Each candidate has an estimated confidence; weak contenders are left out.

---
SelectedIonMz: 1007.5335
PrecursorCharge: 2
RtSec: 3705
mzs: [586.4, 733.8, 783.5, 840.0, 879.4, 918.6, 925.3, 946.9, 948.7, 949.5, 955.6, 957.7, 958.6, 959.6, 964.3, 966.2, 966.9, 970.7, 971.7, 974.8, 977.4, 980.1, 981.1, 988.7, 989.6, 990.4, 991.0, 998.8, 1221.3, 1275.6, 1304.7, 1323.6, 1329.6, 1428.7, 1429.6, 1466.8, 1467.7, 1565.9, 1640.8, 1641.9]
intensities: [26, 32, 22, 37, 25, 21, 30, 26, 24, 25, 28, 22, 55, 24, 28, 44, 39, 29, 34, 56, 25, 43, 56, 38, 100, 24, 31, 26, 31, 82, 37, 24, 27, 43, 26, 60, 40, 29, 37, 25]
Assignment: GYDIVSGGTDNHLVLVNLK
Posterior probability: 60%
Next best: GYDLVSGGTDNHLVLVNLK, probability 30%
Mass alone cannot separate the I and L versions.
Observed mass: 2013.052 Da
Matched peaks (best match): 1466.8 y14 | 1428.7 b14 | 1467.7 y14 isotope | 1640.8 b16 | 840.0 y16++ | 733.8 y14++ | 1565.9 y15 | 1329.6 b13 | 998.8 precursor-H2O++ | 1429.6 b14 isotope | 586.4 y5 | 1641.9 b16 isotope | 783.5 y15++ | 918.6 y8-NH3

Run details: For digestion, trypsin was used. Fragmentation was done with CID. Fragment m/z values are accurate only to about 0.5.